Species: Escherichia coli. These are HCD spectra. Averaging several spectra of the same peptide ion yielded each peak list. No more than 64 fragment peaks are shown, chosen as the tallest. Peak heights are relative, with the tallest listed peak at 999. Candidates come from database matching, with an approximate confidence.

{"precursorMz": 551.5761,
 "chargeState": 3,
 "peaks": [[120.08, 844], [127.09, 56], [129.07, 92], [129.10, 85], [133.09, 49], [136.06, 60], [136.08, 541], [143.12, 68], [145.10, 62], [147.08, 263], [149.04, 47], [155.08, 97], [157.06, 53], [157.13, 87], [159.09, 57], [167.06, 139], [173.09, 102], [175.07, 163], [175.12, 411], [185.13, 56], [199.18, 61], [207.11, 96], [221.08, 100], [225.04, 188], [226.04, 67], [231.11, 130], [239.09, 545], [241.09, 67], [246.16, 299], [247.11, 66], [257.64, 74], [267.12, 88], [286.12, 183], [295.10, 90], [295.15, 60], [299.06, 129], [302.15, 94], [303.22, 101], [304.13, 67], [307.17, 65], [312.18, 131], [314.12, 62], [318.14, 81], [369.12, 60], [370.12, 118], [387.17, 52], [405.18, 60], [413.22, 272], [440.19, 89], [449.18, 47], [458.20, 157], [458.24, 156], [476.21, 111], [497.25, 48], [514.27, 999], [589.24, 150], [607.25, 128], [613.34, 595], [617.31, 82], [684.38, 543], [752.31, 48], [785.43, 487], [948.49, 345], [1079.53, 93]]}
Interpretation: SSFT[Phospho]AMYTAVTTHR
Probability: 0.75
Other candidates: SS[Phospho]FTAMYTAVTTHR (confidence 0.10); S[Phospho]SFTAMYTAVTTHR (confidence 0.10)
The fragments leave the site open.
Protein: Glutathione reductase (gor, P06715) | Position in protein: 373-386 | Species: Escherichia coli
What each peak is for the first candidate: 514.27 y4, 120.08 imm. F, 613.34 y5, 684.38 y6, 136.08 imm. Y, 785.43 y7, 175.12 y1, 948.49 y8, 413.22 y3, 147.08 a2, 175.07 b2, 312.18 y2, 607.25 b6-H3PO4, 476.21 b5-H3PO4, 173.09 internal-TA, 155.08 internal-TA-H2O, 1079.53 y9, 617.31 y11-H3PO4++, 257.64 y4++, 304.13 b3-H2O, 307.17 y5++, 145.10 internal-TA-CO, 295.15 y2-NH3, 405.18 b4-H3PO4, 157.06 b2-H2O, 497.25 y4-NH3